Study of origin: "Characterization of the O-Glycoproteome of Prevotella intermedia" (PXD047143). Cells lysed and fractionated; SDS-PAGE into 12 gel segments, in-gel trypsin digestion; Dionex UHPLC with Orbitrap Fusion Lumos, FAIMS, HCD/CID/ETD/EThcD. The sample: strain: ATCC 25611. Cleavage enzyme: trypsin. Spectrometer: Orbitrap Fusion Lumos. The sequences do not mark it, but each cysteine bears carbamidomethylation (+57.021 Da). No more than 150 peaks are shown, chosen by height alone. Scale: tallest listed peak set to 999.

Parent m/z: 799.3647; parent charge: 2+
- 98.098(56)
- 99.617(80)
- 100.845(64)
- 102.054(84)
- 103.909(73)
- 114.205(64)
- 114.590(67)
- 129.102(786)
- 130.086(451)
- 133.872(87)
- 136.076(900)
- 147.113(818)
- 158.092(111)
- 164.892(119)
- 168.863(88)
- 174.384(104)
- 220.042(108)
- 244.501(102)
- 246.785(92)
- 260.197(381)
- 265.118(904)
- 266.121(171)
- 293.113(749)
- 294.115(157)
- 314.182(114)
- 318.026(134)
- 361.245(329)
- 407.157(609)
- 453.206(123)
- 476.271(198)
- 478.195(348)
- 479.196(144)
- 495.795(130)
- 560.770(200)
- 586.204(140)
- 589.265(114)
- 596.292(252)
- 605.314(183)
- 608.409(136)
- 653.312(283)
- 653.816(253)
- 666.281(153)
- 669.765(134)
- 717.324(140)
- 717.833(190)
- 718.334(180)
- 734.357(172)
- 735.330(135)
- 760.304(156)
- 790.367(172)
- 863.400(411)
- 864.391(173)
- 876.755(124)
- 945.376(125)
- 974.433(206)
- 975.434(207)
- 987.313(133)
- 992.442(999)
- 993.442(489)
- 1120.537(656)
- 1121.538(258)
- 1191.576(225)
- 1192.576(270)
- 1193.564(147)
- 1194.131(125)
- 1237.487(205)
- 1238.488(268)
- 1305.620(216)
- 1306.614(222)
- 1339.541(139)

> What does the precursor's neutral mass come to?
Evaluating 2 × (m/z − 1.00728) gives 1596.715 Da.

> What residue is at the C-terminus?
Lysine (K).

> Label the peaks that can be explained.
| m/z | ion |
|---|---|
| 147.11 | y1 +K |
| 260.20 | y2 +I |
| 361.25 | y3 +T |
| 476.27 | y4 +D |
| 605.31 | y5 +E |
| 734.36 | y6 +E |
| 863.40 | y7 +E |
| 992.44 | y8 +E |
| 1120.54 | y9 +K |
| 560.77 | y9++ |
| 1191.58 | y10 +A |
| 596.29 | y10++ |
| 1305.62 | y11 +N |
| 653.31 | y11++ |
| 717.83 | y12++ +E |
| 293.11 | b2 +YE |
| 407.16 | b3 +N |
| 478.20 | b4 +A |
| 735.33 | b6 +KE |
| 1237.49 | b10 |
| 669.77 | b11++ +T |
| 129.10 | y1-H2O |
| 130.09 | y1-NH3 |
| 974.43 | y8-H2O |
| 589.27 | b5-NH3 |
| 717.32 | b6-H2O |
| 265.12 | a2 |
| 790.37 | prec-H2O++ |
| 314.18 | internal NAK |
| 102.05 | imm E |
| 136.08 | imm Y |
| 266.12 | a2 M+1 |
| 294.12 | b2 M+1 |
| 479.20 | b4 M+1 |
| 653.82 | y11++ M+1 |
| 718.33 | y12++ M+1 |
| 975.43 | y8-H2O M+1 |
| 993.44 | y8 M+1 |
| 1121.54 | y9 M+1 |
| 1192.58 | y10 M+1 |
| 1238.49 | b10 M+1 |
| 1306.61 | y11 M+1 |

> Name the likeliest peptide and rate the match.
  YENAKEEEEDTIK (99%)

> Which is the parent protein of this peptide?
Glycosyltransferase (CTM59_01730, A0A2M8TLQ9), residues 281 to 293; number of other genes with the same peptide: 12.